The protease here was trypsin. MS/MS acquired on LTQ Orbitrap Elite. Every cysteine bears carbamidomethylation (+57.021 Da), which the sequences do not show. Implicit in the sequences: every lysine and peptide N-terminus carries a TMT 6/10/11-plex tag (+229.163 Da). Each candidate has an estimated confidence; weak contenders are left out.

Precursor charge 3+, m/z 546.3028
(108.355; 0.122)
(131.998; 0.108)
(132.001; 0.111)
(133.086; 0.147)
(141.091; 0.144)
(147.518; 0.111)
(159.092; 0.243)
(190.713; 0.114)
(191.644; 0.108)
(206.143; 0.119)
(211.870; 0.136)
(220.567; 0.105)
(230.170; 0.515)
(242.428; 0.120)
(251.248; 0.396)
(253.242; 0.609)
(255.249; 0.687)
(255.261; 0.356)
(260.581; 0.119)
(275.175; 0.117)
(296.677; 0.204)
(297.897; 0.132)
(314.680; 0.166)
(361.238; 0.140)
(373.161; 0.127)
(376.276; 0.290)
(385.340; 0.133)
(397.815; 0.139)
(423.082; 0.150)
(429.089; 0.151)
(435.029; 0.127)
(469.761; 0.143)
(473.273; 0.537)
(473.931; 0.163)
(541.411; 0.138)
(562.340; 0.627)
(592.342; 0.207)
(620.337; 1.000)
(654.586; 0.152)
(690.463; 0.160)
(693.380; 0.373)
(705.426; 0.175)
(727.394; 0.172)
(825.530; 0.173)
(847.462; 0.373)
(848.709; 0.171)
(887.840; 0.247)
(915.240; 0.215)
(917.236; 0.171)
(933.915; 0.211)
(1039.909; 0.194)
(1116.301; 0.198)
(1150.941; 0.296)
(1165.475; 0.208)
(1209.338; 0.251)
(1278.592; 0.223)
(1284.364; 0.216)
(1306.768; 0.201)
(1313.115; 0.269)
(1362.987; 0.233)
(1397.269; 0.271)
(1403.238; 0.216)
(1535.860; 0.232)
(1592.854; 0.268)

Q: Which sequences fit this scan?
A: GWFINPMGEK (prob. 0.99)

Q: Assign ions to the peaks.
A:
Imm-W: 159.09
whole tag: 230.17
y1: 376.28
b2: 473.27
y3: 562.34
a3: 592.34
b3: 620.34
y4: 693.38
b5: 847.46